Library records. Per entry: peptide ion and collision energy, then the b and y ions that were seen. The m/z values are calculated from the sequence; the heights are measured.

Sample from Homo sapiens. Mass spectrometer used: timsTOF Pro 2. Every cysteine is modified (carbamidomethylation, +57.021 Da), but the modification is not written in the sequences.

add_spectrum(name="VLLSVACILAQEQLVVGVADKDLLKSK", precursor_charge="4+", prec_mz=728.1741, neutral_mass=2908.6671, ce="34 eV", ms2={362.240: (34, "y3"), 413.276: (51, "b4"), 473.782: (63, "y8²⁺"), 475.324: (20, "y4"), 512.344: (55, "b5"), 583.381: (42, "b6"), 587.346: (57, "y11²⁺"), 588.408: (19, "y5"), 636.880: (59, "y12²⁺"), 686.414: (72, "y13²⁺"), 742.956: (51, "y14²⁺"), 743.412: (51, "b7"), 806.985: (85, "y15²⁺"), 831.530: (30, "y7"), 856.496: (81, "b8"), 871.507: (56, "y16²⁺"), 935.536: (100, "y17²⁺"), 946.557: (27, "y8"), 969.580: (16, "b9"), 971.054: (56, "y18²⁺"), 1027.596: (93, "y19²⁺"), 1040.617: (27, "b10"), 1084.138: (51, "y20²⁺"), 1116.662: (54, "y10"), 1164.154: (54, "y21²⁺"), 1168.676: (15, "b11"), 1173.684: (59, "y11"), 1272.752: (23, "y12"), 1292.723: (16, "y24²⁺"), 1371.821: (25, "y13")})

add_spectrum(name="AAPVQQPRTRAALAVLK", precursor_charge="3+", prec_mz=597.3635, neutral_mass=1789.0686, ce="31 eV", ms2={260.197: (41, "y2"), 359.265: (59, "y3"), 471.808: (61, "y9²⁺"), 588.833: (59, "b11²⁺"), 614.424: (94, "y6"), 662.415: (5, "y12²⁺"), 680.894: (59, "b13²⁺"), 716.413: (54, "b14²⁺"), 726.444: (63, "y13²⁺"), 765.947: (97, "b15²⁺"), 775.978: (85, "y14²⁺"), 822.489: (64, "b16²⁺"), 824.504: (100, "y15²⁺"), 848.474: (52, "b8"), 860.023: (13, "y16²⁺")})

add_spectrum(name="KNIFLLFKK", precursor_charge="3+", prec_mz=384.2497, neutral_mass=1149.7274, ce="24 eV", ms2={243.145: (71, "b2"), 275.208: (69, "y2"), 356.229: (100, "b3"), 398.260: (76, "y6²⁺"), 422.276: (68, "y3"), 535.360: (46, "y4"), 648.444: (62, "y5"), 795.513: (59, "y6")})

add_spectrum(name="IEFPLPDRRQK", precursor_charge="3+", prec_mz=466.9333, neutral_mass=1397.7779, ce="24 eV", ms2={243.134: (25, "b2"), 294.190: (36, "y4²⁺"), 351.704: (37, "y5²⁺"), 390.202: (22, "b3"), 487.255: (13, "b4"), 505.299: (21, "y8²⁺"), 578.833: (23, "y9²⁺"), 587.374: (20, "y4"), 643.354: (100, "y10²⁺")})

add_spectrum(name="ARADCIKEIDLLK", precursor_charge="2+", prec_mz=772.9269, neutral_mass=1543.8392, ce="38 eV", ms2={260.197: (84, "y2"), 488.308: (82, "y4"), 687.324: (69, "b6"), 815.419: (52, "b7"), 944.462: (44, "b8"), 1057.546: (61, "b9"), 1131.644: (100, "y9"), 1172.573: (48, "b10"), 1285.657: (58, "b11"), 1317.708: (39, "y11")})

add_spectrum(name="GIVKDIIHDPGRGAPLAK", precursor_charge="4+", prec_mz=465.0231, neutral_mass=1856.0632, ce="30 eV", ms2={218.150: (21, "y2"), 270.181: (37, "b3"), 331.234: (15, "y3"), 385.238: (19, "y8²⁺"), 398.276: (8, "b4"), 428.287: (53, "y4"), 433.764: (79, "y9²⁺"), 438.769: (29, "b8²⁺"), 491.277: (16, "y10²⁺"), 496.282: (21, "b9²⁺"), 513.303: (73, "b5"), 556.345: (13, "y6"), 559.807: (100, "y11²⁺"), 573.319: (18, "b11²⁺"), 616.349: (24, "y12²⁺"), 626.387: (77, "b6"), 651.370: (11, "b12²⁺"), 672.891: (22, "y13²⁺"), 679.881: (23, "b13²⁺"), 715.399: (26, "b14²⁺"), 730.404: (41, "y14²⁺"), 739.471: (26, "b7"), 763.926: (23, "b15²⁺"), 769.468: (10, "y8"), 794.452: (15, "y15²⁺"), 820.468: (16, "b16²⁺"), 866.521: (77, "y9"), 876.530: (12, "b8"), 981.548: (7, "y10"), 991.557: (14, "b9"), 1118.607: (11, "y11")})

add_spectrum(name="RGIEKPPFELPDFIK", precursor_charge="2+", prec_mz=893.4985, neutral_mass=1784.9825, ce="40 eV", ms2={407.265: (56, "y3"), 456.257: (27, "b4"), 584.352: (12, "b5"), 619.345: (65, "y5"), 732.429: (100, "y6"), 1167.652: (48, "b10"), 1202.646: (58, "y10"), 1379.732: (19, "b12")})

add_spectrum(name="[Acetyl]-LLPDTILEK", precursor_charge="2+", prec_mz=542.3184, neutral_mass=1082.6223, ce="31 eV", ms2={276.155: (54, "y2"), 389.239: (4, "y3"), 481.266: (79, "b4"), 502.324: (37, "y4"), 582.313: (100, "b5"), 603.371: (37, "y5"), 695.397: (54, "b6"), 808.482: (36, "b7")})